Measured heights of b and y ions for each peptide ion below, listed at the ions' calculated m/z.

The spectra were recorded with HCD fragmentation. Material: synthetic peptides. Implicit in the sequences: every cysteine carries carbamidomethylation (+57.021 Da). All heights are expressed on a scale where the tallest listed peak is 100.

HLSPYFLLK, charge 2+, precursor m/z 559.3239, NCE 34
pk 147.113 41 [y1]
pk 251.150 100 [b2]
pk 260.197 34 [y2]
pk 338.182 22 [b3]
pk 373.187 3 [b6^2+]
pk 373.281 15 [y3]
pk 520.349 14 [y4]
pk 598.298 27 [b5]
pk 683.413 5 [y5]
pk 745.367 60 [b6]
pk 780.465 30 [y6]
pk 858.451 40 [b7]
pk 867.497 93 [y7]
pk 971.535 7 [b8]
pk 980.582 35 [y8]

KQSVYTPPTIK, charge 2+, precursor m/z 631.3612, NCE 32
pk 147.113 19 [y1]
pk 257.161 12 [b2]
pk 260.197 10 [y2]
pk 344.193 3 [b3]
pk 361.245 3 [y3]
pk 402.716 1 [b7^2+]
pk 443.261 5 [b4]
pk 458.297 9 [y4]
pk 501.766 1 [b9^2+]
pk 555.350 100 [y5]
pk 558.308 9 [b10^2+]
pk 567.314 2 [y10^2+]
pk 606.325 3 [b5]
pk 656.398 19 [y6]
pk 707.372 14 [b6]
pk 804.425 2 [b7]
pk 819.461 21 [y7]
pk 918.529 10 [y8]
pk 1002.525 9 [b9]
pk 1005.562 48 [y9]
pk 1115.609 6 [b10]
pk 1133.620 14 [y10]

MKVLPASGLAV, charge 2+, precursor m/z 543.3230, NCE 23
pk 118.086 23 [y1]
pk 189.123 47 [y2]
pk 260.143 6 [b2]
pk 359.211 7 [b3]
pk 392.723 5 [b8^2+]
pk 446.261 3 [y5]
pk 449.265 20 [b9^2+]
pk 472.295 67 [b4]
pk 484.784 25 [b10^2+]
pk 517.298 3 [y6]
pk 569.348 5 [b5]
pk 614.351 100 [y7]
pk 640.385 6 [b6]
pk 727.417 6 [b7]
pk 784.439 40 [b8]
pk 897.523 66 [b9]
pk 954.598 4 [y10]
pk 968.560 34 [b10]

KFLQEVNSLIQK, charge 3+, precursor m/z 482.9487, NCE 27
pk 147.113 9 [y1]
pk 251.173 1 [y4^2+]
pk 259.160 4 [b4^2+]
pk 275.171 14 [y2]
pk 276.171 6 [b2]
pk 294.689 2 [y5^2+]
pk 323.682 10 [b5^2+]
pk 351.711 4 [y6^2+]
pk 388.255 32 [y3]
pk 389.255 15 [b3]
pk 401.245 3 [y7^2+]
pk 473.753 6 [b8^2+]
pk 501.340 14 [y4]
pk 517.313 18 [b4]
pk 588.372 38 [y5]
pk 646.356 92 [b5]
pk 650.867 1 [b11^2+]
pk 702.414 100 [y6]
pk 745.424 15 [b6]
pk 801.483 9 [y7]
pk 859.467 6 [b7]
pk 930.525 3 [y8]
pk 946.499 8 [b8]
pk 1059.583 4 [b9]

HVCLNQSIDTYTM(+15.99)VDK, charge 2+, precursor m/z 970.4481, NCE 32
pk 147.113 12 [y1]
pk 237.135 100 [b2]
pk 262.140 25 [y2]
pk 361.208 15 [y3]
pk 397.165 17 [b3]
pk 476.737 1 [b8^2+]
pk 508.244 12 [y4]
pk 510.249 18 [b4]
pk 534.251 2 [b9^2+]
pk 584.774 7 [b10^2+]
pk 609.291 16 [y5]
pk 624.292 14 [b5]
pk 716.830 4 [b12^2+]
pk 752.351 16 [b6]
pk 772.355 10 [y6]
pk 790.348 2 [b13^2+]
pk 839.383 8 [b7]
pk 873.402 14 [y7]
pk 952.467 14 [b8]
pk 988.429 13 [y8]
pk 1067.494 19 [b9]
pk 1101.513 5 [y9]
pk 1168.542 9 [b10]
pk 1188.545 12 [y10]
pk 1316.604 4 [y11]
pk 1331.605 8 [b11]
pk 1430.647 8 [y12]
pk 1432.653 4 [b12]
pk 1543.731 4 [y13]
pk 1579.688 3 [b13]
pk 1678.756 2 [b14]
pk 1703.761 21 [y14]
pk 1793.783 2 [b15]
pk 1802.830 2 [y15]

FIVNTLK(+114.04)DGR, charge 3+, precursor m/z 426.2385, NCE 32
pk 175.119 9 [y1]
pk 232.140 65 [y2]
pk 261.160 31 [b2]
pk 295.156 4 [y4^2+]
pk 347.167 57 [y3]
pk 351.698 7 [y5^2+]
pk 360.228 5 [b3]
pk 402.222 11 [y6^2+]
pk 459.244 6 [y7^2+]
pk 474.271 4 [b4]
pk 508.778 5 [y8^2+]
pk 575.319 6 [b5]
pk 589.305 100 [y4]
pk 702.389 40 [y5]
pk 803.437 53 [y6]
pk 917.480 41 [y7]
pk 1016.548 4 [y8]

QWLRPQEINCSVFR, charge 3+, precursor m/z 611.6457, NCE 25
pk 175.119 9 [y1]
pk 315.145 8 [b2]
pk 322.187 8 [y2]
pk 334.663 10 [y5^2+]
pk 391.684 11 [y6^2+]
pk 421.256 8 [y3]
pk 428.229 2 [b3]
pk 448.226 5 [y7^2+]
pk 469.746 3 [b7^2+]
pk 508.288 28 [y4]
pk 526.288 5 [b8^2+]
pk 583.309 7 [b9^2+]
pk 584.330 3 [b4]
pk 625.303 29 [y10^2+]
pk 668.318 43 [y5]
pk 703.354 39 [y11^2+]
pk 759.896 100 [y12^2+]
pk 782.361 88 [y6]
pk 852.936 17 [y13^2+]
pk 895.445 14 [y7]
pk 938.484 7 [b7]
pk 1024.488 8 [y8]
pk 1051.568 3 [b8]

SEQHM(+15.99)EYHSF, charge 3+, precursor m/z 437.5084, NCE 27
pk 166.086 48 [y1]
pk 217.082 100 [b2]
pk 241.603 6 [b4^2+]
pk 253.118 85 [y2]
pk 390.177 30 [y3]
pk 415.163 9 [y6^2+]
pk 482.199 9 [b4]
pk 483.692 67 [y7^2+]
pk 529.703 79 [b8^2+]
pk 547.722 48 [y8^2+]
pk 553.241 24 [y4]
pk 573.219 15 [b9^2+]
pk 612.243 58 [y9^2+]
pk 682.283 24 [y5]
pk 758.277 6 [b6]
pk 829.319 39 [y6]
pk 921.341 9 [b7]
pk 966.377 12 [y7]

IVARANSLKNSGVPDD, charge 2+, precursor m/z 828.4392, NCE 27
pk 213.160 3 [b2]
pk 249.072 2 [y2]
pk 346.124 100 [y3]
pk 440.298 2 [b4]
pk 445.193 3 [y4]
pk 511.335 2 [b5]
pk 534.320 2 [b10^2+]
pk 577.836 2 [b11^2+]
pk 589.246 2 [y6]
pk 606.346 4 [b12^2+]
pk 625.378 4 [b6]
pk 655.881 35 [b13^2+]
pk 703.289 1 [y7]
pk 704.407 5 [b14^2+]
pk 712.410 2 [b7]
pk 722.363 1 [y14^2+]
pk 761.920 17 [b15^2+]
pk 825.494 16 [b8]
pk 831.384 3 [y8]
pk 953.589 9 [b9]
pk 1067.632 4 [b10]
pk 1154.664 2 [b11]
pk 1211.686 3 [b12]
pk 1310.754 56 [b13]